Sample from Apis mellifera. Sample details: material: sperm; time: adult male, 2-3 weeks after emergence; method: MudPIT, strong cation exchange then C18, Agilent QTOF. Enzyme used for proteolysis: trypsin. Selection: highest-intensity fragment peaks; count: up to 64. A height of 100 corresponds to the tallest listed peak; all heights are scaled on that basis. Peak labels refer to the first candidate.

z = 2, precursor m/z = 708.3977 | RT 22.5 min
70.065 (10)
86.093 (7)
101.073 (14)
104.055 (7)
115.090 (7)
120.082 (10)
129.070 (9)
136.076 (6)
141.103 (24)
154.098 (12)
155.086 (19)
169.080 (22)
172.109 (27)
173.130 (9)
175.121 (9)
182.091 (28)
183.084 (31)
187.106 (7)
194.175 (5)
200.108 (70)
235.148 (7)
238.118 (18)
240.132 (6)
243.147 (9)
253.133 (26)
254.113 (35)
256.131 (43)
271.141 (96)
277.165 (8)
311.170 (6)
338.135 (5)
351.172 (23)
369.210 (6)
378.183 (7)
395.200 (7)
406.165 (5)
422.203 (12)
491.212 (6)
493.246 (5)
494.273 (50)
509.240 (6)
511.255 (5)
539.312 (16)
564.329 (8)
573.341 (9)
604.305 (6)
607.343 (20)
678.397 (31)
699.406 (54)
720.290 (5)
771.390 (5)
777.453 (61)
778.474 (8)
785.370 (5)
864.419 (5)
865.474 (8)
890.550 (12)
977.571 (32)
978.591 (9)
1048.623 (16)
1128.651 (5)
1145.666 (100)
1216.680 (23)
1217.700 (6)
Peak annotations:
70.065: imm(P)
101.073: a1
136.076: imm(Y)
172.109: a2
175.121: y1
182.091: b2-H2O
200.108: b2
238.118: internal PAS-H2O
240.132: internal AAP
243.147: a3
253.133: b3-H2O
254.113: b3-NH3
256.131: internal PAS
271.141: b3
311.170: internal AAPA
351.172: b4-NH3
369.210: internal PASI
378.183: y3-NH3
395.200: y3
422.203: b5-NH3
494.273: y4
509.240: b6-NH3
539.312: internal PASIVA
564.329: y11-H2O^2+
573.341: y11^2+
607.343: y5
678.397: y6
699.406: p-H2O^2+
777.453: y7
890.550: y8
977.571: y9
1048.623: y10
1128.651: y11-NH3
1145.666: y11
1216.680: y12
1217.700: y12 isotope
Possible peptides: {"QAAPASIVAIVYGR": "almost certain, 99%"}
Modifications: none | Elemental formula: C64H106N18O18 | Theoretical neutral mass: 1414.7932 Da | Backbone bonds with an ion: 11 of 13 | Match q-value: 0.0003 | Source protein: Uncharacterized protein LOC102654965 (102654965, A0A7M7IKL3) | Species: Apis mellifera | Precursor neutral mass: 1414.781 Da | Order taken from the database: Q1-A2, Y12-G13